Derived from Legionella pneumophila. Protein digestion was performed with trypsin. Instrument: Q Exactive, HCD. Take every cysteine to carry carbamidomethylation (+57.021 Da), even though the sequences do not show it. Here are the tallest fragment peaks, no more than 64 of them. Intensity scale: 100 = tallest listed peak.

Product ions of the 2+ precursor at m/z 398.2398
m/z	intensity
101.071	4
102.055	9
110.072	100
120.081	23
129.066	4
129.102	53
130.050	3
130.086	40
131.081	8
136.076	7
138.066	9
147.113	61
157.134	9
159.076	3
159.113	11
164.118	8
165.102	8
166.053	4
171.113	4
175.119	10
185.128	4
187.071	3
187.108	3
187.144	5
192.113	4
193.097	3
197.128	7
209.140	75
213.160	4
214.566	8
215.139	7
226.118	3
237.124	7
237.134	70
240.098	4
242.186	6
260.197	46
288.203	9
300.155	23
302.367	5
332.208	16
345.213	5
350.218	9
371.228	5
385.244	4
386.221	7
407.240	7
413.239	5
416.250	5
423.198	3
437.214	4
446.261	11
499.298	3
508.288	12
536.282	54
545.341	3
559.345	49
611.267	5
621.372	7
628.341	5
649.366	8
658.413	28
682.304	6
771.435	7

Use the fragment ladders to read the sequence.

A precursor at m/z 398.2398 with charge 2+ means a neutral mass of 794.465 Da.

y ions, from the C-terminus, starting at water plus a proton (19.018):
y1 147.113: +128.095 = K
y2 260.197: +113.084 = L/I
y? 446.261: +186.064 = a gap that may be W, or A + D, or E + G (this step gives no order)
y? 559.345: +113.084 = L/I
y? 658.413: +99.068 = V
Last y -> MH+ (whole peptide): 137.06 = H

Series: b; read from: N-terminus; start: a proton (1.007):
b2 237.134: +236.127 = a gap that may be H + V (this step gives no order)
b3 350.218: +113.084 = L/I
b4 407.240: +57.022 = G
b5 536.282: +129.042 = E
b6 649.366: +113.084 = L/I
From the final b ion to the whole peptide (MH+ minus water): 128.10 = K

The sequence assigned to this spectrum is HVLGEIK, and its computed mass is 794.465 Da. Telling L from I takes more than these masses.

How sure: 99%
Annotation: 147.113 -> y1, 260.197 -> y2, 446.261 -> y4, 559.345 -> y5, 658.413 -> y6, 237.134 -> b2, 350.218 -> b3, 407.240 -> b4, 536.282 -> b5, 649.366 -> b6, 129.102 -> y1-H2O, 130.086 -> y1-NH3, 242.186 -> y2-H2O, 371.228 -> y3-H2O, 332.208 -> b3-H2O, 209.140 -> a2, 508.288 -> a5, 621.372 -> a6, 159.076 -> internal-GE-CO, 171.113 -> internal-LG, 187.071 -> internal-GE, 213.160 -> internal-VL, 300.155 -> internal-LGE, 413.239 -> internal-LGEI, 102.055 -> immonium E, 110.072 -> immonium H